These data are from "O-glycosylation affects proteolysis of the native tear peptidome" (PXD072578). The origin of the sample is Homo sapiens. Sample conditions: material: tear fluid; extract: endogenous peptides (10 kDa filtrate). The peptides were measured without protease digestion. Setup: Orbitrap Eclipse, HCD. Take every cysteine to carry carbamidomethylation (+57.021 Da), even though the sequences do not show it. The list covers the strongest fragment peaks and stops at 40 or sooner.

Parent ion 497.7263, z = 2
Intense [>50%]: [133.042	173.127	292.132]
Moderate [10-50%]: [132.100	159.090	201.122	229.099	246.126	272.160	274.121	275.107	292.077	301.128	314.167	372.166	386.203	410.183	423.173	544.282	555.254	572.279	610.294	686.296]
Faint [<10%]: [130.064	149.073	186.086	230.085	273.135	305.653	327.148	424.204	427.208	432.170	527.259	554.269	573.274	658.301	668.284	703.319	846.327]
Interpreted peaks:
y1 +L: 132.100
y2 +C: 292.132
y3 +M: 423.173
b2 +SL: 201.122
b3 +A: 272.160
b4 +N: 386.203
b5 +W: 572.279
b6 +M: 703.319
y2-18: 274.121
b5-18: 554.269
b5-17: 555.254
b6-17: 686.296
b7-17: 846.327
a2: 173.127
a5: 544.282
internal-AN: 186.086
internal-NW-28: 273.135
internal-MC: 292.077
internal-NW: 301.128
internal-ANW: 372.166
internal-NWM: 432.170
imm. C(cam): 133.042
imm. W: 159.090
Leading candidate: SLANWMCL (99%)
Elemental formula: C43H67N11O12S2
Monoisotopic mass: 993.4412 Da
Mass error: -3.2 ppm
Share of listed intensity explained: 76%
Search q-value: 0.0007
Taxon: Homo sapiens